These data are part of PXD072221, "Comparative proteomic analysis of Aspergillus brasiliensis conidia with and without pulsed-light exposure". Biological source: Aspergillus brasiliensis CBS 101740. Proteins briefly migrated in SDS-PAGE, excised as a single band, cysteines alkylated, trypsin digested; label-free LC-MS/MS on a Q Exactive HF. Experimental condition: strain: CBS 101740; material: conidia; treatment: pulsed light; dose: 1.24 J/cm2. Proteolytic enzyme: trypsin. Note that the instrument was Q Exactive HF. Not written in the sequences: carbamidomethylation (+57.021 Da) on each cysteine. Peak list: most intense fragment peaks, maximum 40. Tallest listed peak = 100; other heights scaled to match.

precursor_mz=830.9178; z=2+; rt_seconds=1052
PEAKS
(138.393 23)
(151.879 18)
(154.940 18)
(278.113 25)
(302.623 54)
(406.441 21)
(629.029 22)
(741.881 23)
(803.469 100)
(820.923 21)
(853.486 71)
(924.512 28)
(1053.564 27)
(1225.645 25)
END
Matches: {"YNSATAEAPAAVDRPK": "90%"}
Backbone bonds with an ion: 5 of 15 | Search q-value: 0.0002 | Source protein: NADH-cytochrome b5 reductase (ASPBRDRAFT_63630, A0A1L9UTK1) | Position in protein: 50-65 | Order taken from the database: Y1-N2, S3-A4, T5-A6, P9-K16
Marked peaks: 853.486 = y8+, 924.512 = y9+, 1053.564 = y10+, 1225.645 = y12+, 278.113 = b2+